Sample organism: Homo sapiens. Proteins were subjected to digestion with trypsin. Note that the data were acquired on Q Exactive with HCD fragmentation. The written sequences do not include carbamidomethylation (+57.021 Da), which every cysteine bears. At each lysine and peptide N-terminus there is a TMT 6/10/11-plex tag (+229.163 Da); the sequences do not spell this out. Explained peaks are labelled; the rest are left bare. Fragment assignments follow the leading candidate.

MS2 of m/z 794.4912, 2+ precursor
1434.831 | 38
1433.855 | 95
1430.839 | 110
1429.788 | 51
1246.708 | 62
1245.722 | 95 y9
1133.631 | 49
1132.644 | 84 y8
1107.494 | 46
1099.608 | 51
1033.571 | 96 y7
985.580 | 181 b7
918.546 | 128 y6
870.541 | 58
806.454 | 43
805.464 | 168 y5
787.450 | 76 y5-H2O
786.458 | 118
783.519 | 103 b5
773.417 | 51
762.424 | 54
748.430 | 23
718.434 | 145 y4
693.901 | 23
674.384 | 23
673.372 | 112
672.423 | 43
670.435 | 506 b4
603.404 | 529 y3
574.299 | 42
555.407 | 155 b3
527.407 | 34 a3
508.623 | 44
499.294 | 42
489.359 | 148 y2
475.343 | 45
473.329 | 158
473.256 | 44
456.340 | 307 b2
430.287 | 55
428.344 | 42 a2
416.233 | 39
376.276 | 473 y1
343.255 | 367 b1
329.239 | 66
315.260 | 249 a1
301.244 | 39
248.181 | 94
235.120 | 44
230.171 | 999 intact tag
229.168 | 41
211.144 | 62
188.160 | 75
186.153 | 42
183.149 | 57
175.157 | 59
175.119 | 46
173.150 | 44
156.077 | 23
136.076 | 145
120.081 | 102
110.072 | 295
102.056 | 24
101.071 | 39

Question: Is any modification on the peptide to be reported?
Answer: Yes - deamidation on N7.

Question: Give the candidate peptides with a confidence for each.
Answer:
1) ILVDISN[Deamidated]NLK 99%